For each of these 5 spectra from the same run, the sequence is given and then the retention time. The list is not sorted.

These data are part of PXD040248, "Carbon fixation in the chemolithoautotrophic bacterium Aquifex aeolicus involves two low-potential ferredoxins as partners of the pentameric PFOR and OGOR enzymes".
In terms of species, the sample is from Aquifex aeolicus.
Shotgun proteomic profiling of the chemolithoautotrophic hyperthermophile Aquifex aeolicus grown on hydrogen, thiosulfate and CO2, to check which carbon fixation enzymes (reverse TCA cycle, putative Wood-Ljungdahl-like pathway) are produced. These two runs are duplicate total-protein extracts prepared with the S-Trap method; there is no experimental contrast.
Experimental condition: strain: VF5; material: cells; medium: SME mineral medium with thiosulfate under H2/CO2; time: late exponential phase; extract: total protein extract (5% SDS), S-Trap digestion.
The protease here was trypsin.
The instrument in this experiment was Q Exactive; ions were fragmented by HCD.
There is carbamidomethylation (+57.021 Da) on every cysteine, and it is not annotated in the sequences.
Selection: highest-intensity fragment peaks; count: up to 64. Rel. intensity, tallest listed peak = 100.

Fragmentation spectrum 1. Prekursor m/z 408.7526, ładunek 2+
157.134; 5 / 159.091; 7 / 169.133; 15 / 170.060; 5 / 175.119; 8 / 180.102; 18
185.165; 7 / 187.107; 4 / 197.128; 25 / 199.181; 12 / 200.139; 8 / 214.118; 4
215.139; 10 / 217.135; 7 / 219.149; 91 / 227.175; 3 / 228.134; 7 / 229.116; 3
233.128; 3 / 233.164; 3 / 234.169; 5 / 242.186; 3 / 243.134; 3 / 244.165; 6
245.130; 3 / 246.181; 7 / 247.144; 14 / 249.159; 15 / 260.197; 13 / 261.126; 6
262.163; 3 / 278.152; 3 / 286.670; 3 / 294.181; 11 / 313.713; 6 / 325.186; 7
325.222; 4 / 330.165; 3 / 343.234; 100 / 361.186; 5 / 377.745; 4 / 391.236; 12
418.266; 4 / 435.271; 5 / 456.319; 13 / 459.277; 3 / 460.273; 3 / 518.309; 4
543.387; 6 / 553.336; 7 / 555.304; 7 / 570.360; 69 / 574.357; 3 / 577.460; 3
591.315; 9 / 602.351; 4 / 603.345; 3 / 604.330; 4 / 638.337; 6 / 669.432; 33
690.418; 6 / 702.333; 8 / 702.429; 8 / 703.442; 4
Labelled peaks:
  246.181 y2 +VK
  343.234 y3 +P
  456.319 y4 +L
  570.360 y5 +N
  669.432 y6 +V
  247.144 b2 +FV
  361.186 b3 +N
  325.222 y3-H2O
  553.336 y5-NH3
  219.149 a2
  169.133 int(PV-CO)
  197.128 int(PV)
  200.139 int(NL-CO)
  214.118 int(VN)
  228.134 int(NL)
  325.186 int(NLP)
Assignment: FVNLPVK, probability 0.99
RT (min): 69.3

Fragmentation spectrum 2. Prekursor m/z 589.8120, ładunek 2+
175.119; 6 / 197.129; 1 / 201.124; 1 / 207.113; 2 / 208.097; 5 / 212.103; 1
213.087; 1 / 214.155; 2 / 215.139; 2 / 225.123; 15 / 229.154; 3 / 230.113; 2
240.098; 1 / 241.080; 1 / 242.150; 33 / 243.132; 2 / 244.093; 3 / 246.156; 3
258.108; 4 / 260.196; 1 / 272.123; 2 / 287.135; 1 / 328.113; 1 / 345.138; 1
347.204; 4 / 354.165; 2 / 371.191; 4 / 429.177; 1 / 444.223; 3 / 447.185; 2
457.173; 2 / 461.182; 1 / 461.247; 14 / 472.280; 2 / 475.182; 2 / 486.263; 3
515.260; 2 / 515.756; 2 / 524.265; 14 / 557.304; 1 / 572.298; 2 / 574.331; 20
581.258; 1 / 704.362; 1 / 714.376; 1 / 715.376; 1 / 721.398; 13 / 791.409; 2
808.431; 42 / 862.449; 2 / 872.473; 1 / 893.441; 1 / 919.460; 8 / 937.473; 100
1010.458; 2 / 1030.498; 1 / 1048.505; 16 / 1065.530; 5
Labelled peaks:
  175.119 y1 +R
  246.156 y2 +A
  347.204 y3 +T
  461.247 y4 +N
  574.331 y5 +L
  721.398 y6 +F
  808.431 y7 +S
  937.473 y8 +E
  1065.530 y9 +Q
  242.150 b2 +LQ
  371.191 b3 +E
  444.223 y4-NH3
  557.304 y5-NH3
  791.409 y7-NH3
  919.460 y8-H2O
  1048.505 y9-NH3
  524.265 y9-H2O²⁺
  225.123 b2-NH3
  354.165 b3-NH3
  214.155 a2
  230.113 int(QE-CO)
  240.098 int(QE-H2O)
  258.108 int(QE)
  287.135 int(NTA)
  345.138 int(QES)
Assignment: LQESFLNTAR, probability 0.99
RT (min): 74.4

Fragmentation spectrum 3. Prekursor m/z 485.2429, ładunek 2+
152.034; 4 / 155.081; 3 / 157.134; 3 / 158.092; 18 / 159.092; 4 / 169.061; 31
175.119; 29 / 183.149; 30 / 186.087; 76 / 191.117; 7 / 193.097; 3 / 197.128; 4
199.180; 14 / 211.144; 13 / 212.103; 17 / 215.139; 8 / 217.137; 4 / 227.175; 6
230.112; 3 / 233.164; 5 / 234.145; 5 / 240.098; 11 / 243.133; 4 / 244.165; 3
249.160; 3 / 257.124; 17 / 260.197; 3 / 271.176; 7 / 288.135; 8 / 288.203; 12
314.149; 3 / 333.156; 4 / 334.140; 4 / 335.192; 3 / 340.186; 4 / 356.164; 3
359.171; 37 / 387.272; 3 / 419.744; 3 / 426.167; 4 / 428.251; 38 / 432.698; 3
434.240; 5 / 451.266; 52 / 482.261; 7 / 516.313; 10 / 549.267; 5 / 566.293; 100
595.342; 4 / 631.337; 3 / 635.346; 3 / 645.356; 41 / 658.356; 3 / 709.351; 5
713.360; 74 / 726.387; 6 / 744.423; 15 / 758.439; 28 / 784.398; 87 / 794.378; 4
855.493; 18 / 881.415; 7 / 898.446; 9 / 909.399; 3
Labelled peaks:
  175.119 y1 +R
  288.203 y2 +L
  451.266 y3 +Y
  566.293 y4 +D
  713.360 y5 +F
  784.398 y6 +A
  898.446 y7 +N
  186.087 b2 +AN
  257.124 b3 +A
  271.176 y2-NH3
  434.240 y3-NH3
  549.267 y4-NH3
  881.415 y7-NH3
  169.061 b2-NH3
  240.098 b3-NH3
  158.092 a2
  333.156 int(NAF)
  334.140 int(AFD)
  426.167 int(FDY)
Assignment: ANAFDYLR, probability 0.99
RT (min): 88.7

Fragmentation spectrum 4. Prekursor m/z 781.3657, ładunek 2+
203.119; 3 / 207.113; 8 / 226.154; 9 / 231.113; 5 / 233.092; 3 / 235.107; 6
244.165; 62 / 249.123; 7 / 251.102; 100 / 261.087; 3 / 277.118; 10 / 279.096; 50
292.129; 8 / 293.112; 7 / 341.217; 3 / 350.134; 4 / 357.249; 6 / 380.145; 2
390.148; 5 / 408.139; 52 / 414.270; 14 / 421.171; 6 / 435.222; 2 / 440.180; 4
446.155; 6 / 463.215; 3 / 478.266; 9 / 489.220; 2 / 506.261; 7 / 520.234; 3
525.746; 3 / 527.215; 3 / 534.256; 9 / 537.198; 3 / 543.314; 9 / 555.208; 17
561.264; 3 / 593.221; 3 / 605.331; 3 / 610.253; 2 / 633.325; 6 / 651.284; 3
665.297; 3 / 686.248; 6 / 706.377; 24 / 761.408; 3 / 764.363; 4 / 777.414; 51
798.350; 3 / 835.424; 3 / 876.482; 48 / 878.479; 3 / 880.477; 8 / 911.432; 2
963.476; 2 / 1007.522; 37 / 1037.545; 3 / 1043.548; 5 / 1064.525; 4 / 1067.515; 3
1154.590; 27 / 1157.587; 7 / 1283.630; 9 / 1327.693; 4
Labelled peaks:
  244.165 y2 +PK
  357.249 y3 +L
  414.270 y4 +G
  543.314 y5 +E
  706.377 y6 +Y
  777.414 y7 +A
  876.482 y8 +V
  1007.522 y9 +M
  1154.590 y10 +F
  1283.630 y11 +E
  279.096 b2 +DY
  408.139 b3 +E
  555.208 b4 +F
  686.248 b5 +M
  226.154 y2-H2O
  261.087 b2-H2O
  537.198 b4-H2O
  251.102 a2
  380.145 a3
  527.215 a4
  203.119 int(MV-CO)
  207.113 int(AY-CO)
  231.113 int(MV)
  235.107 int(AY)
  249.123 int(EF-CO)
  277.118 int(EF)
  293.112 int(YE)
  350.134 int(YEG)
  421.171 int(AYEG)
  440.180 int(YEF)
  463.215 int(VAYE)
Assignment: DYEFMVAYEGLPK, probability 0.99
RT (min): 134.0

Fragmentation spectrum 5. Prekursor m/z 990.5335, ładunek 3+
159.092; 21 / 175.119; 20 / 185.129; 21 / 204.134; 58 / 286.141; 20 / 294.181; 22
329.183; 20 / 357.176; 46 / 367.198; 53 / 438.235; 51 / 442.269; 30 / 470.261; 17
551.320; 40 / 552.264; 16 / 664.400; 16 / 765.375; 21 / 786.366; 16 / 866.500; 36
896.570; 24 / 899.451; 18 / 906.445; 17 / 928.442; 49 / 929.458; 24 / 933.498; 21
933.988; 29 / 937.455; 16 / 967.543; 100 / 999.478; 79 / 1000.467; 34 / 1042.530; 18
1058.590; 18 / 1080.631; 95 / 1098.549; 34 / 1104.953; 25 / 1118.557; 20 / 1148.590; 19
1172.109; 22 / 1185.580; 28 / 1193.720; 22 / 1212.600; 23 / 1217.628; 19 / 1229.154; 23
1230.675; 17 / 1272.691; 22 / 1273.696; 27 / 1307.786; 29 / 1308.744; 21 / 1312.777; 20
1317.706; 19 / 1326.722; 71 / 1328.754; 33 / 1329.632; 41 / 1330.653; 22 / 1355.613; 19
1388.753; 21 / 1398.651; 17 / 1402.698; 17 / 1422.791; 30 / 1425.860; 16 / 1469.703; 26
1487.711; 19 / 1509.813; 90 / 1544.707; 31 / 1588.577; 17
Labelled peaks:
  294.181 y2 +FK
  552.264 y4 +EE
  765.375 y6 +NV
  928.442 y7 +Y
  999.478 y8 +A
  1098.549 y9 +V
  1185.580 y10 +S
  1329.632 y12 +GS
  1487.711 y14 +GT
  1544.707 y15 +G
  1172.109 y22²⁺
  896.570 b8
  1312.777 b12
  1425.860 b13 +L
  1469.703 y14-H2O
  1317.706 y25-H2O²⁺
  1193.720 b11-H2O
  329.183 int(TLGG)
Assignment: IGFPVILRPAFTLGGTGSSVAYNVEEFK, probability 0.99
RT (min): 140.8